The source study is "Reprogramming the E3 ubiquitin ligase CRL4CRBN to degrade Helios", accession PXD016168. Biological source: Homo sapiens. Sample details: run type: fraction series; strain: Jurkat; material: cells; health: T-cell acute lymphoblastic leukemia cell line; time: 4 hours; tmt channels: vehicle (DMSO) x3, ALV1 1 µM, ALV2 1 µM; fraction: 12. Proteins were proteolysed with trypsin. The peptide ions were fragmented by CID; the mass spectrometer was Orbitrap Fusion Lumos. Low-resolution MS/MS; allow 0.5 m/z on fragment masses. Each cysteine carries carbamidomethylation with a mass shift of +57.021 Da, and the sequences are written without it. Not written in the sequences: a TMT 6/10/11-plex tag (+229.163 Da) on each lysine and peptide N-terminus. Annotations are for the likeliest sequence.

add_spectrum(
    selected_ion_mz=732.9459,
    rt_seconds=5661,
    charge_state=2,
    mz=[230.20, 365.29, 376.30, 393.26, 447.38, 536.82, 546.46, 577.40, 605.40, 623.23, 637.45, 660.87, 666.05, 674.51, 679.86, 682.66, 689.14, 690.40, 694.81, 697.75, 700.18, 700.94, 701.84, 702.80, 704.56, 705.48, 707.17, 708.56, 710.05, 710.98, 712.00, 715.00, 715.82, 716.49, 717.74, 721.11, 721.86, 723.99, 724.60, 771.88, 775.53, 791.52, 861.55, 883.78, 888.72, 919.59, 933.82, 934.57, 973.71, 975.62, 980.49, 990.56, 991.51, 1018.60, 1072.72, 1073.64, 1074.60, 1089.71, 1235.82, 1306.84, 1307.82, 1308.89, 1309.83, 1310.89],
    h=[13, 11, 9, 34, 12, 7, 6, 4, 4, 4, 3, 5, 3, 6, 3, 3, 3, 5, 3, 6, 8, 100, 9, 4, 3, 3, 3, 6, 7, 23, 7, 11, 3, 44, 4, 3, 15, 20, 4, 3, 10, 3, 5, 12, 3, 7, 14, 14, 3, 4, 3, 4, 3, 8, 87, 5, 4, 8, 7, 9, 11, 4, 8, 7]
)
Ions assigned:
365.29 → a1
376.30 → y1
393.26 → b1
447.38 → y2
546.46 → y3
577.40 → b3
674.51 → y4
690.40 → b4
723.99 → prec-H2O(2+)
775.53 → y5
791.52 → b5
888.72 → y6
919.59 → b6
975.62 → y7
1018.60 → b7
1072.72 → y8
1073.64 → y8 iso1
1089.71 → b8
Interpretation: YPSLTQVAK
P(correct): 99%
Modifications: only the fixed ones; Formula: C62[13C]8H115N13[15N]2O18; Theoretical neutral mass: 1463.8754 Da; Error: +1.3 ppm; Organism: Homo sapiens; Order not shown by the fragments: none